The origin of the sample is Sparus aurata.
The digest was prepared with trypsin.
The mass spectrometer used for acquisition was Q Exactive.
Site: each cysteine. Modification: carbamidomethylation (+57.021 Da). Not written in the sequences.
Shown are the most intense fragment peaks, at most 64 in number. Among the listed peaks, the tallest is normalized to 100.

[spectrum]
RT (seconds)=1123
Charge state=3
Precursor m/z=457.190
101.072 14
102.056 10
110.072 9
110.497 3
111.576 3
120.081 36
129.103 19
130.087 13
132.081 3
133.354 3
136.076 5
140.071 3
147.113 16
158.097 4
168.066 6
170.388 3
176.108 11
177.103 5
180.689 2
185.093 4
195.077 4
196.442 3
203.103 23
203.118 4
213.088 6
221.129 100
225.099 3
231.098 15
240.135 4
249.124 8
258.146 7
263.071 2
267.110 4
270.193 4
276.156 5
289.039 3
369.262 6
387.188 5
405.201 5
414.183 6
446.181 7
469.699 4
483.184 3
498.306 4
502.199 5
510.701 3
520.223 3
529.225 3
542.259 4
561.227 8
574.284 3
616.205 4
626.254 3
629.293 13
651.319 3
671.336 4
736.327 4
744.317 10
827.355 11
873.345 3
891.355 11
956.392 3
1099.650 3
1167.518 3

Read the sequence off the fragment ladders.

The precursor's neutral mass is 1368.548 Da, given m/z 457.190 and charge 3+.

y ladder as read from the C-terminus, with water plus a proton (19.018) as the base:
y1 147.113: +128.095 = K
y2 276.156: +129.043 = E
y3 405.201: +129.045 = E
y4 542.259: +137.058 = H
y5 629.293: +87.034 = S
y6 744.317: +115.024 = D
y7 891.355: +147.038 = M(+15.99)
Whole peptide (MH+) minus the last y ion: 478.20 = a gap of unknown composition

The b ladder begins at 1.007 (a proton) and is read from the N-terminus:
b2 249.124: +248.117 = a gap, perhaps F + T
b? 626.254: +377.130 = a gap of unknown composition

Given the precursor mass, the b ion at 249.124 and the y ion at 891.355 break bonds that are 230.08 apart: a gap, perhaps E + T

That gives {248.117}{230.08}M[Oxidation]DSHEEK; these steps do not settle the rest.

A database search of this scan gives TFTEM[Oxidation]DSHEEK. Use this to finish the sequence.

TF weighs 248.116, for the gap of 248.117.
TE weighs 230.090, for the gap of 230.08.
Peptide mass: 1368.550 Da (calculated).

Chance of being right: 0.99
Peaks accounted for:
imm(E): 102.06
imm(H): 110.07
imm(F): 120.08
y1-H2O: 129.10
y1-NH3: 130.09
y1: 147.11
y3++: 203.10
int. TE-H2O: 213.09
a2: 221.13
int. SH: 225.10
int. TE: 231.10
b2: 249.12
y2-H2O: 258.15
int. M[Oxidation]D: 263.07
int. HE: 267.11
y2: 276.16
y3-H2O: 387.19
y3: 405.20
y7-CH4SO++: 414.18
y7++: 446.18
b8++: 483.18
y8++: 510.70
y9-CH4SO++: 529.23
y4: 542.26
y9++: 561.23
b5: 626.25
y5: 629.29
y6: 744.32
y7-CH4SO: 827.36
y7-H2O: 873.35
y7: 891.36